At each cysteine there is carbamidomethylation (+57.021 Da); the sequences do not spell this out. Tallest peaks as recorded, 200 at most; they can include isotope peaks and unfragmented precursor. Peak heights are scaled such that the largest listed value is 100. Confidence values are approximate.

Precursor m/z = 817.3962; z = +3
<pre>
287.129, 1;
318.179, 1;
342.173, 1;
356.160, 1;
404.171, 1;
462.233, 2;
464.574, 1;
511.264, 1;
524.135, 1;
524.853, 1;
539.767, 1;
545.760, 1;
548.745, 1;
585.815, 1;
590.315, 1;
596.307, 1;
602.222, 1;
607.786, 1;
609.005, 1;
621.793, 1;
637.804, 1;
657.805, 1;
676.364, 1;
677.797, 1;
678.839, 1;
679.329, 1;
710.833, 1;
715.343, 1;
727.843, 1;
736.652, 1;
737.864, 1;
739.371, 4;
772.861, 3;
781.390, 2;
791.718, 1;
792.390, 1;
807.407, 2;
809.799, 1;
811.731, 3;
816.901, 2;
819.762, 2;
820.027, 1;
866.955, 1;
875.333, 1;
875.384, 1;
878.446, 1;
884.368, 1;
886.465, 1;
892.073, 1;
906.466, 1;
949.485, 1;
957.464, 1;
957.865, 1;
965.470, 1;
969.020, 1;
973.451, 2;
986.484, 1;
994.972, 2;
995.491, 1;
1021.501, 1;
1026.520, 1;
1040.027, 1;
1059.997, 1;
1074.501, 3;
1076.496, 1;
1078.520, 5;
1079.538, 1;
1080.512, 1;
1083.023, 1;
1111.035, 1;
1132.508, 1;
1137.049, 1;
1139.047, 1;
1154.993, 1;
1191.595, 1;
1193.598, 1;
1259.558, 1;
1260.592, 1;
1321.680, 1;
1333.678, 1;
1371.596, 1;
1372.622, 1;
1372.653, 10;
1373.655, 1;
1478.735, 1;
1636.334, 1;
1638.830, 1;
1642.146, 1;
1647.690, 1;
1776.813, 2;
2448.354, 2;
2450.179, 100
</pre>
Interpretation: EDKDGSLEVTGQLGDVMK(+86.04)ESAR 40% or something unlisted 60%
Precursor neutral mass: 2449.167 Da
Annotated peaks:
- y4, 462.23
- y9(2+), 539.77
- y10(2+), 596.31
- y5, 676.36
- b14(2+), 715.34
- y13(2+), 739.37
- b15(2+), 772.86
- y6, 807.41
- precursor-17(3+), 811.73
- y7, 906.47
- b9, 973.45
- b18-17(2+), 986.48
- b18(2+), 994.97
- y8, 1021.50
- b10, 1074.50
- y9, 1078.52
- y10, 1191.60
- b12, 1259.56
- b13, 1372.65
- b13 M+1, 1373.66
- precursor, 2450.18

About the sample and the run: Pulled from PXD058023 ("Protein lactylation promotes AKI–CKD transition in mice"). The origin of the sample is Mus musculus. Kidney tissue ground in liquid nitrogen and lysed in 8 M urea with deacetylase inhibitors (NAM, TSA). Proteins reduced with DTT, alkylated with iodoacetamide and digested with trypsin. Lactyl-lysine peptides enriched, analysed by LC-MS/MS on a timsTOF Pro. Experimental condition: material: kidney. The digesting enzyme was trypsin. Mass spectrometer used: timsTOF Pro. Where isotope peaks gave a fragment's charge, it was converted to its singly charged m/z.